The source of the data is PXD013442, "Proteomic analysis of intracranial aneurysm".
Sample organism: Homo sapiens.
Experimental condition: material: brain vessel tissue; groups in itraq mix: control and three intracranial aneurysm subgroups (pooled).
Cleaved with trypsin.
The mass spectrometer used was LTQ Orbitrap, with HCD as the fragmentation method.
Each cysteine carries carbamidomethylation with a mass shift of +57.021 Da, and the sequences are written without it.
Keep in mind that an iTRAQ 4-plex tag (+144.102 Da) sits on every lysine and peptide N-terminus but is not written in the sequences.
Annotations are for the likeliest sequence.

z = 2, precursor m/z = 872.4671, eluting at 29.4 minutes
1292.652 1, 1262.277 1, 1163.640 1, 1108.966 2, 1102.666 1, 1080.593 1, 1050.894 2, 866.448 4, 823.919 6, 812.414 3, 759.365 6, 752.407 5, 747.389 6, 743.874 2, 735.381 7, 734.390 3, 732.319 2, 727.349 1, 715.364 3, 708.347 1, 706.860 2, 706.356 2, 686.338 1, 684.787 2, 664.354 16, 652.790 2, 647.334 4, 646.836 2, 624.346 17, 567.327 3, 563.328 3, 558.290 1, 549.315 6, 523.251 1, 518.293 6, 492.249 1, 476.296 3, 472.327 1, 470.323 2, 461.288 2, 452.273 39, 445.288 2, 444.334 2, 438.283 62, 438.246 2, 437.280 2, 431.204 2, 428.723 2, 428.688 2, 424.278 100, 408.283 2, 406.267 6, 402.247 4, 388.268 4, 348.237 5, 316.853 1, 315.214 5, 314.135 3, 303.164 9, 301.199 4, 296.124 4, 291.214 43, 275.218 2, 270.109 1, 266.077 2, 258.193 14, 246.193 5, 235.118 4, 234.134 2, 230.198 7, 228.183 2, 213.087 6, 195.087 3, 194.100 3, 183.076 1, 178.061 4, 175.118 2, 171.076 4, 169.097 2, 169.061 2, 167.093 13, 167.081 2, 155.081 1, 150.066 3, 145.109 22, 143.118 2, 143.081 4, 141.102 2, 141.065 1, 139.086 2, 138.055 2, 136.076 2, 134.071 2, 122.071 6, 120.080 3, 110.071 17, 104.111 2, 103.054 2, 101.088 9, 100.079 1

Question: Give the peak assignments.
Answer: 291.214 [y1 +K] | 438.283 [y2 +F] | 567.327 [y3 +E] | 624.346 [y4 +G] | 752.407 [y5 +Q] | 866.448 [y6 +N] | 1292.652 [y10] | 646.836 [y10++] | 715.364 [y11++ +H] | 743.874 [y12++ +G] | 258.193 [b1 +L] | 315.214 [b2 +G] | 452.273 [b3 +H] | 664.354 [b5 +PD] | 549.315 [y3-H2O] | 734.390 [y5-H2O] | 735.381 [y5-NH3] | 706.356 [y11-H2O++] | 747.389 [b6-H2O] | 230.198 [a1] | 424.278 [a3] | 167.093 [int GH-CO] | 195.087 [int GH] | 213.087 [int PD] | 235.118 [int HP] | 296.124 [int PDT-H2O] | 314.135 [int PDT] | 110.071 [imm. H] | 120.080 [imm. F] | 145.109 [whole tag] | 706.860 [y11-H2O++ M+1]

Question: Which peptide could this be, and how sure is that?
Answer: LGHPDTLNQGEFK (confidence 99%)